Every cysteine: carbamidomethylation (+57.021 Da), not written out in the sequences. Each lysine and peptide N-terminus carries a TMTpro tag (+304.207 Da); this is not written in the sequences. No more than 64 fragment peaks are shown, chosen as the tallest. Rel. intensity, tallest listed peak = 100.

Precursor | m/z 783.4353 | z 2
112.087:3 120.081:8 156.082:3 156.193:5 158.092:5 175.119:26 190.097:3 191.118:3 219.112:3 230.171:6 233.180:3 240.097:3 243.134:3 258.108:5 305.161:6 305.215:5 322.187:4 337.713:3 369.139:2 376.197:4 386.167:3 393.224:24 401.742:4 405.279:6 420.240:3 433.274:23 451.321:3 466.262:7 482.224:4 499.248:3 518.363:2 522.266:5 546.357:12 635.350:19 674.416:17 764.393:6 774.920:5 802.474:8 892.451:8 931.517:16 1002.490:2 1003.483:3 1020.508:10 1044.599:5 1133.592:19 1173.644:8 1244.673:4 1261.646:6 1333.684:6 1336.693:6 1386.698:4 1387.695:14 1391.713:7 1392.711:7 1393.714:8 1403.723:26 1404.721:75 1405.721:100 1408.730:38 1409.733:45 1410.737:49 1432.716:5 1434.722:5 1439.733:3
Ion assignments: imm R-NH3 112.087 | imm F 120.081 | y1-NH3 158.092 | y1 175.119 | y2-NH3 305.161 | cleaved tag 305.215 | y2 322.187 | y3-NH3 376.197 | QQE internal 386.167 | y3 393.224 | a1 405.279 | b1 433.274 | LQQE internal 499.248 | a2 518.363 | y4 522.266 | b2 546.357 | y5 635.350 | b3 674.416 | y6 764.393 | parent-NH3(2+) 774.920 | b4 802.474 | y7 892.451 | b5 931.517 | y8-H2O 1002.490 | y8-NH3 1003.483 | y8 1020.508 | b6 1044.599 | y9 1133.592 | b7 1173.644 | b8 1244.673
Call: QLQQELEAFR
Confidence: secure, 99%
Also possible: none close
Molecular formula: C63[13C]7H113N17[15N]2O21; Error: +1.7 ppm; Intensity explained: 37%; Protein: Tyrosine-protein phosphatase non-receptor type 23 (PTPN23, Q9H3S7); Protein positions: 1173-1182; Taxon: Homo sapiens; Residues the ladder does not order: none

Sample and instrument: Species sampled: Homo sapiens. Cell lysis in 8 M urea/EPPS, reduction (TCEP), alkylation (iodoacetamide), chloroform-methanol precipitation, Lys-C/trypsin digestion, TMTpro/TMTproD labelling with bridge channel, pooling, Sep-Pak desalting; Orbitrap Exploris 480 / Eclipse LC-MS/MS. Protease: trypsin. The peptide ions were fragmented by HCD.